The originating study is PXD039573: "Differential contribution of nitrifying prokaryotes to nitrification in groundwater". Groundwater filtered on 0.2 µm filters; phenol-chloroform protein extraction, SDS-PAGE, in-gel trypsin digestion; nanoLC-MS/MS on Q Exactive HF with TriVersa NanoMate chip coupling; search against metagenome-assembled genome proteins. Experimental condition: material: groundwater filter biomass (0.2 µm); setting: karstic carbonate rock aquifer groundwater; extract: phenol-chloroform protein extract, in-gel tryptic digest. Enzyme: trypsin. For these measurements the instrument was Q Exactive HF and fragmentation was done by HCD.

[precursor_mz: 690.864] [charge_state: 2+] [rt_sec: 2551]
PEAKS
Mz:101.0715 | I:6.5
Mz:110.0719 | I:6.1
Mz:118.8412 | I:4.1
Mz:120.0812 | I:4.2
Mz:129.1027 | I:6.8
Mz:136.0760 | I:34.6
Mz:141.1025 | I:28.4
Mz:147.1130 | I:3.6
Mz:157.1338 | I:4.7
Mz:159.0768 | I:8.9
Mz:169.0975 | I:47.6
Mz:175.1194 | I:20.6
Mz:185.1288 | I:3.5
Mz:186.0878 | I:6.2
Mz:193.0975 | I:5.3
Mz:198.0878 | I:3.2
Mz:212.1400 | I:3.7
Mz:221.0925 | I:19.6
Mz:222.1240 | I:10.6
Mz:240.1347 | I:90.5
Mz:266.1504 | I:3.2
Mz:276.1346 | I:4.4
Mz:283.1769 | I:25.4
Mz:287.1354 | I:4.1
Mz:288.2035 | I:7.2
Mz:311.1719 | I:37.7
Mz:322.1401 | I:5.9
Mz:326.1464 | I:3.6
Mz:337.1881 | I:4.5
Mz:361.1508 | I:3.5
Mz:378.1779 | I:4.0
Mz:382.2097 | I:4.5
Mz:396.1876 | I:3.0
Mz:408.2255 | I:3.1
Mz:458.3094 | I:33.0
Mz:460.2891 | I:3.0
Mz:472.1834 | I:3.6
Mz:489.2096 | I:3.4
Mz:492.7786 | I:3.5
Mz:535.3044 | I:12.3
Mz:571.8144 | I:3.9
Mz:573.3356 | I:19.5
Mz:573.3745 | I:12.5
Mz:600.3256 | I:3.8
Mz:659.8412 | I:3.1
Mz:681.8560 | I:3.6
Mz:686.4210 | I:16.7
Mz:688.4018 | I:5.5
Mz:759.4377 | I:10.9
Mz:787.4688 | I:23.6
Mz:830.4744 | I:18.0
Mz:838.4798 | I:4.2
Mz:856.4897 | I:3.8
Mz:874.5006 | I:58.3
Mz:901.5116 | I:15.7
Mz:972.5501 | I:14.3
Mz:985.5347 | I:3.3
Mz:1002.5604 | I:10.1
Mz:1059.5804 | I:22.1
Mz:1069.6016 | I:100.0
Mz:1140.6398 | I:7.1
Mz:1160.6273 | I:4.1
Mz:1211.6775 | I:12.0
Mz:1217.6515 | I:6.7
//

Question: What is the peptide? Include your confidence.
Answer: YGTGQSTIDGIIR
Confidence in the match: 0.99

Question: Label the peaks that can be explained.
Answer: y1 175.1194; y2 288.2035; y4 458.3094; y5 573.3356; y6 686.4210; y7 787.4688; y8 874.5006; y9 1002.5604; y10 1059.5804; y11 1160.6273; y12 1217.6515; b2 221.0925; b3 322.1401; y8-H2O 856.4897; y9-NH3 985.5347; y9-H2O++ 492.7786; y11-H2O++ 571.8144; y12-H2O++ 600.3256; b4-H2O 361.1508; b5-H2O 489.2096; a2 193.0975; precursor-H2O++ 681.8560; TGQ internal 287.1354; imm. Q 101.0715; imm. Y 136.0760

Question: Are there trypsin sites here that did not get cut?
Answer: No, none.